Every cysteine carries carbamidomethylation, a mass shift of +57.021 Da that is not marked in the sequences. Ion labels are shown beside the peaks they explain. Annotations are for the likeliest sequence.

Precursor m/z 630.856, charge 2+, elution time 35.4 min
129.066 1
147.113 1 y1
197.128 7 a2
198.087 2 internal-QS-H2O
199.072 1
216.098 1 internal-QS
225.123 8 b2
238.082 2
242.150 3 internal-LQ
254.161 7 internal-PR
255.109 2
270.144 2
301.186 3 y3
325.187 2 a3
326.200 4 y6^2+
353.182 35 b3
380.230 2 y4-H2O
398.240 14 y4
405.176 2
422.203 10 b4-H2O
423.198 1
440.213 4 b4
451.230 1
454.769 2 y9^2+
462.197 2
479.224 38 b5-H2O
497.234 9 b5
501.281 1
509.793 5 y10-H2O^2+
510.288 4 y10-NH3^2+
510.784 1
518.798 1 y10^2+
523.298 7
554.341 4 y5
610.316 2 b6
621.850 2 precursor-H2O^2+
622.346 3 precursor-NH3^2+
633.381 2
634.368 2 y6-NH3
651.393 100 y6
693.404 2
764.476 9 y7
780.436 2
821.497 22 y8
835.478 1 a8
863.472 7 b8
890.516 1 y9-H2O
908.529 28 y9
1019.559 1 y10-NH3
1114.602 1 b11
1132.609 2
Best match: [Gln->pyro-Glu]-QLQSGLPRPPGK (confidence 99%)
Mods: cyclisation to pyroglutamate on the N-terminus
Molecular formula: C56H93N17O16
Calculated mass: 1259.6986 Da
Explained intensity: 91%
Bond coverage: 9 of 11
Measured neutral mass: 1259.697 Da
Stretches of unproven order: Q1-L2, P10-G11

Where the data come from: The sample derives from Homo sapiens. The proteins were cleaved with trypsin. Which fragmentation method? HCD.